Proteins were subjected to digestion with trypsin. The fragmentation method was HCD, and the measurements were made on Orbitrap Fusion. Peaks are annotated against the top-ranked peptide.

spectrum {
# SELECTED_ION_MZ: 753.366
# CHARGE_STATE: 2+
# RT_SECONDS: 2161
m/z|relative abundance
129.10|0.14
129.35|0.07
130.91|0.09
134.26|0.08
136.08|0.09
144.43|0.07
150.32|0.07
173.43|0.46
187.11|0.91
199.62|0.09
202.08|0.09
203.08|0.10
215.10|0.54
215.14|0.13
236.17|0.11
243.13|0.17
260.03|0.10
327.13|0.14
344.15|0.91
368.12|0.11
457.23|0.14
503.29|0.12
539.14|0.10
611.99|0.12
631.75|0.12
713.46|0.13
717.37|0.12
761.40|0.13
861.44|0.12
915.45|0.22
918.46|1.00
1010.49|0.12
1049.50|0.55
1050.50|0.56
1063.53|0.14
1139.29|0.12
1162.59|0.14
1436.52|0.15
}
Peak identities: y4 503.29, y7 861.44, y8 918.46, y9 1049.50, y10 1162.59, b2 215.10, b3 344.15, b4 457.23, a2 187.11, int(EL-CO) 215.14, int(EL) 243.13, y9 13C 1050.50
Leading candidate: DVELMGTQEQISR [very high, 99%]
Modified residues: none; Formula: C61H104N18O24S; Theoretical neutral mass: 1504.7192 Da; Matched intensity: 62%; Cleavages seen: 6 of 12; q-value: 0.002; Residues the ladder does not order: D1-V2, T7-E9, Q10-R13